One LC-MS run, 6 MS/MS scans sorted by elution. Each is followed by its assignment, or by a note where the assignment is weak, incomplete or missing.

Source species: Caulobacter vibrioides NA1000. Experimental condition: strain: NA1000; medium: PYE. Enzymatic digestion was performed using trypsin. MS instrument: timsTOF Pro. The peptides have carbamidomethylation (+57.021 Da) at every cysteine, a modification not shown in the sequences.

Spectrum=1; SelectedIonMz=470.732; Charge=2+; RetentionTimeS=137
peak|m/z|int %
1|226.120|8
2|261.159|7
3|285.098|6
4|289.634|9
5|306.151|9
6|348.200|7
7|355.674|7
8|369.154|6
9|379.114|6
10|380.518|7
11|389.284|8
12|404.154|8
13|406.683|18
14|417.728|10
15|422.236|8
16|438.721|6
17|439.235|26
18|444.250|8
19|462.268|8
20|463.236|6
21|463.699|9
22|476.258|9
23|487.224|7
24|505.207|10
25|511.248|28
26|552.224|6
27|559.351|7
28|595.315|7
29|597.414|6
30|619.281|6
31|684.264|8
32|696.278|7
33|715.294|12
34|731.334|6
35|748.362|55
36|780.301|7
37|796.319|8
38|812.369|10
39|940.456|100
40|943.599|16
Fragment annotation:
| m/z | ion |
|---|---|
| 261.159 | y2 |
| 511.248 | y4 |
| 715.294 | y6 |
| 812.369 | y7 |
| 406.683 | y7^2 |
| 748.362 | y7-CH4SO |
| 940.456 | p |
Call: KPGM[Oxidation]YSNK
Confidence in the match: 90%
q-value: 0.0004
Measured neutral mass: 939.449 Da

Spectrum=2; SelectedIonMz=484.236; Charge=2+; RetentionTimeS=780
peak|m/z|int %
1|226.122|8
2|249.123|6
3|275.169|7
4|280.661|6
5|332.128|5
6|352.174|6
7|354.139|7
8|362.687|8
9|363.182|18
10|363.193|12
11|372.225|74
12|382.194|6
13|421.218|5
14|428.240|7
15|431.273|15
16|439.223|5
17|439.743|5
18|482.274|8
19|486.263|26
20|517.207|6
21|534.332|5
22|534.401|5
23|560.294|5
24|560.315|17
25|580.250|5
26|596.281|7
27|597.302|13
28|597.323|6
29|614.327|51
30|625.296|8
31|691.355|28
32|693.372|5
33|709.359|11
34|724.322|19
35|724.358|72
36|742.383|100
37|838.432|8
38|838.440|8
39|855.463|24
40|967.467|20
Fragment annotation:
| m/z | ion |
|---|---|
| 431.273 | y4 |
| 560.315 | y5 |
| 280.661 | y5^2 |
| 691.355 | y6 |
| 249.123 | a2 |
| 967.467 | p |
Call: EFMEAGKR
Confidence in the match: 90%
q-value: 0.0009
Measured neutral mass: 966.457 Da

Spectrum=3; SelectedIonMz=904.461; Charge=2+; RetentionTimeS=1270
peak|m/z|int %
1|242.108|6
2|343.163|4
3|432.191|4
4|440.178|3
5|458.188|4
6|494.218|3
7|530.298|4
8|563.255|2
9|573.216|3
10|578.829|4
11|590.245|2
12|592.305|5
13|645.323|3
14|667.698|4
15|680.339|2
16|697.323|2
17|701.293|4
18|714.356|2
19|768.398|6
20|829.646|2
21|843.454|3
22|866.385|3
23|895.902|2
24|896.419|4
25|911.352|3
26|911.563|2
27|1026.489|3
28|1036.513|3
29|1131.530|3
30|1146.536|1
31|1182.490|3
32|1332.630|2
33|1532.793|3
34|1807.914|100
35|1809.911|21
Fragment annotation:
| m/z | ion |
|---|---|
| 680.339 | y6 |
| 866.385 | y8 |
| 1036.513 | y10 |
| 843.454 | b8 |
| 1807.914 | p |
Call: TKGEIDKAVADDTVSMK
Confidence in the match: 90%
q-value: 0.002
Measured neutral mass: 1806.907 Da

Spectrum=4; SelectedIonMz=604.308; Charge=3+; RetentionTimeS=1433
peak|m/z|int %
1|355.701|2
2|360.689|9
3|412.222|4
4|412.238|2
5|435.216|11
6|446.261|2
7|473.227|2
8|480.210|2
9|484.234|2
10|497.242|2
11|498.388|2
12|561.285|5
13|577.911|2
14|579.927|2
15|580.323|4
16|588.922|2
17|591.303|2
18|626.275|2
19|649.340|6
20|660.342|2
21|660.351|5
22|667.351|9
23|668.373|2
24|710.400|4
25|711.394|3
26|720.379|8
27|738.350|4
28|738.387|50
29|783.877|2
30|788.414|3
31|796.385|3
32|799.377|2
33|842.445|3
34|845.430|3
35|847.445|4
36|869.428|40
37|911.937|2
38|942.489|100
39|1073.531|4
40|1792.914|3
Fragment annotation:
| m/z | ion |
|---|---|
| 446.261 | y4 |
| 561.285 | y5 |
| 660.351 | y6 |
| 788.414 | y7 |
| 845.430 | y8 |
| 942.489 | y9 |
| 1073.531 | y10 |
| 580.323 | b6 |
| 667.351 | b7 |
| 738.387 | b8 |
| 869.428 | b9 |
| 435.216 | b9^2 |
| 649.340 | b7-H2O |
| 720.379 | b8-H2O |
| 360.689 | b8-H2O^2 |
| 626.275 | int(PGQVDE) |
Call: RPGTPASAMPGQVDEAVK
Confidence in the match: 99%
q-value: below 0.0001
Measured neutral mass: 1809.902 Da

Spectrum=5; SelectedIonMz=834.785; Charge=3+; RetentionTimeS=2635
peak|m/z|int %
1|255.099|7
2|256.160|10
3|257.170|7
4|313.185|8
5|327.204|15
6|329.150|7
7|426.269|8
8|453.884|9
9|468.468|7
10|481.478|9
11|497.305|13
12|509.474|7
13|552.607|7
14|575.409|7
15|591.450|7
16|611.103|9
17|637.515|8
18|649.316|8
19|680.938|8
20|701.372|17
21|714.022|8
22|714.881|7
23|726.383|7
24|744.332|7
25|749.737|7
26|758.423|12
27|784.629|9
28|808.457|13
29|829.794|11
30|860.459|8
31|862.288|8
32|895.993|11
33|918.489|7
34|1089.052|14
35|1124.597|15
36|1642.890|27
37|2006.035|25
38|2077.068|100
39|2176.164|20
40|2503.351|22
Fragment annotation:
| m/z | ion |
|---|---|
| 808.457 | y8 |
| 701.372 | y14^2 |
| 1642.890 | y17 |
| 2006.035 | y20 |
| 2077.068 | y21 |
| 2176.164 | y22 |
| 327.204 | b4 |
| 426.269 | b5 |
| 497.305 | b6 |
| 860.459 | b9 |
| 313.185 | int(AAVA) |
Call: AIAAVADTFGALPARPGDPPLPGAEK
Confidence in the match: 60%
Other contenders: another sequence or form (confidence 40%)
Measured neutral mass: 2501.333 Da

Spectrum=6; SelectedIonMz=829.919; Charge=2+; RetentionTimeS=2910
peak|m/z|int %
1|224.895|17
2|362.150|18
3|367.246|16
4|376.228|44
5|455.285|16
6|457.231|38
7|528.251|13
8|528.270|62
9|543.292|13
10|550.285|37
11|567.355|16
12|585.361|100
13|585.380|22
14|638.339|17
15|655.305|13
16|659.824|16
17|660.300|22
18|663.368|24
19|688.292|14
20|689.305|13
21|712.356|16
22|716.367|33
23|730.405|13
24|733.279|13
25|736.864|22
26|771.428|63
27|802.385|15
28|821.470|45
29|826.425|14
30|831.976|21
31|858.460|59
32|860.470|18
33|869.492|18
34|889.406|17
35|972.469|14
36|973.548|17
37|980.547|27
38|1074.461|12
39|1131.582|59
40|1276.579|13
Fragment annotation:
| m/z | ion |
|---|---|
| 585.361 | y5 |
| 771.428 | y7 |
| 858.460 | y8 |
| 1131.582 | y10 |
| 457.231 | b4 |
| 528.270 | b5 |
| 688.292 | b6 |
| 567.355 | y5-H2O |
| 660.300 | a6 |
Call: DLLDACLSGEPLDLK
Confidence in the match: 90%
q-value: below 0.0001
Measured neutral mass: 1657.823 Da